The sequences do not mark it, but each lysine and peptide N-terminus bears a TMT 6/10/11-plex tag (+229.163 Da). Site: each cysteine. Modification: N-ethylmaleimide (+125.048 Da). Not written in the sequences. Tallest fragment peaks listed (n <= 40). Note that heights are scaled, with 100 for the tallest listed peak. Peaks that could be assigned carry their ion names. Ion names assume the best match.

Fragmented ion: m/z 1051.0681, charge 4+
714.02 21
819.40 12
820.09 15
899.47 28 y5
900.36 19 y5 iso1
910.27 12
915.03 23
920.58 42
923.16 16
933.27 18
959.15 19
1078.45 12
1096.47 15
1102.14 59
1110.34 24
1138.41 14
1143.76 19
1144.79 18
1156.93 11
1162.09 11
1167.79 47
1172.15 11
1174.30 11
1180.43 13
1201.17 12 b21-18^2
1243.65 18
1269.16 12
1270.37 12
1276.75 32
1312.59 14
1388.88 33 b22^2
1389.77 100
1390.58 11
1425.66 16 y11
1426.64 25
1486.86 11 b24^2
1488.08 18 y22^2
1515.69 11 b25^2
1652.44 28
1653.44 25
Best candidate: LGLPIGQGGFGCIYLADTNSSKPVGSDAPCVVK
Assignment confidence: possible, 60%
Other candidates: something unlisted (possible, 40%)

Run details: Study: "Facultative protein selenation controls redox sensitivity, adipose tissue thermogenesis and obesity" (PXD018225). This one is from Mus musculus. The proteins underwent trypsin digestion. Precursors were fragmented using CID; instrument: LTQ Orbitrap Velos. MS2 resolution: low (0.5 m/z tolerance).